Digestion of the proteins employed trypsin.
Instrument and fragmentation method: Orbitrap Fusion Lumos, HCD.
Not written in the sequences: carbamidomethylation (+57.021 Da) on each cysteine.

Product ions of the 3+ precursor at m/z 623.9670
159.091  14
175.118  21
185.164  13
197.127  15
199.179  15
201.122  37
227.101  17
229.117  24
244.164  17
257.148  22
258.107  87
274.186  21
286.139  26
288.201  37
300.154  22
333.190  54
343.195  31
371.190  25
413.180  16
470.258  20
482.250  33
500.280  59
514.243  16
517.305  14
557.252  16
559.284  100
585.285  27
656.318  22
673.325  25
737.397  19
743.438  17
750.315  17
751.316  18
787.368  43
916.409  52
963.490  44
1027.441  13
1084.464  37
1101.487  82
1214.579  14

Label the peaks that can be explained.
333.190 y2 +WK
559.284 y4 +PE
673.325 y5 +N
787.368 y6 +N
916.409 y7 +E
1101.487 y9 +GQ
1214.579 y10 +L
258.107 b3 +AAD
371.190 b4 +L
470.258 b5 +V
585.285 b6 +D
656.318 b7 +A
1027.441 y8-NH3
1084.464 y9-NH3
343.195 a4
201.122 internal DL-CO
227.101 internal PE
229.117 internal DL
286.139 internal VDA
300.154 internal ADL
413.180 internal PEW
159.091 immonium W

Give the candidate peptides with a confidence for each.
AADLVDALGQENNPEWK
Match probability: 99%
Other possibilities: -

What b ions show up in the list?
b3, b4, b5, b6 and b7.